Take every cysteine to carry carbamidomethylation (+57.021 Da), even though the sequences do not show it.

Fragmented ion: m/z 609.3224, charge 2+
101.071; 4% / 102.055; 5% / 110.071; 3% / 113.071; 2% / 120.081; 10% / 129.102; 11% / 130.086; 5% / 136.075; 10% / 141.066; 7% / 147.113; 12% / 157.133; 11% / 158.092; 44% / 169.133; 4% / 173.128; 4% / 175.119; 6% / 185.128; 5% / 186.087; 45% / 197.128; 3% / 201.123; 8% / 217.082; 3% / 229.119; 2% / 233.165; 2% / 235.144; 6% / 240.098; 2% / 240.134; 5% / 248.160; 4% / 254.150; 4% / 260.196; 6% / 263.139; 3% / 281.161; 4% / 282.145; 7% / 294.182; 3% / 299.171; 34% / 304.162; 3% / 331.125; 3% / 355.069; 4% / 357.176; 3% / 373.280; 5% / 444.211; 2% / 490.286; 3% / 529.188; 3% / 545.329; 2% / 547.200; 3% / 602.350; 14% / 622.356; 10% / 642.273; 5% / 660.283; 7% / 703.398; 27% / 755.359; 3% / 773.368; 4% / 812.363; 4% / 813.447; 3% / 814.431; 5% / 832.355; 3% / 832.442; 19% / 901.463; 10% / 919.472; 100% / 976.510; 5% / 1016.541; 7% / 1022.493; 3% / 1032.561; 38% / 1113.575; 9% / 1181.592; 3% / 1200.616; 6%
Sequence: unknown
Observed mass: 1216.630 Da

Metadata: The sample analysed here came from Nicotiana benthamiana. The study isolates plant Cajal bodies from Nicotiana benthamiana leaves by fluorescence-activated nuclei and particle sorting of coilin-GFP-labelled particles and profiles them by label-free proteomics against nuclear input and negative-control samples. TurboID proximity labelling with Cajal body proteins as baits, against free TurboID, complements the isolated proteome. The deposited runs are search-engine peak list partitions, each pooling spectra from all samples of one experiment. Sample conditions: material: leaf nuclear fractions and isolated Cajal bodies; extract: fluorescence-activated sorted nuclei and particles, crosslink reversed; method: label-free, Orbitrap Exploris 480, top20 HCD; pooled peak list. Digested with trypsin. Peaks come from MaxQuant's processed lists, in which most multiply charged fragments are given as 1+.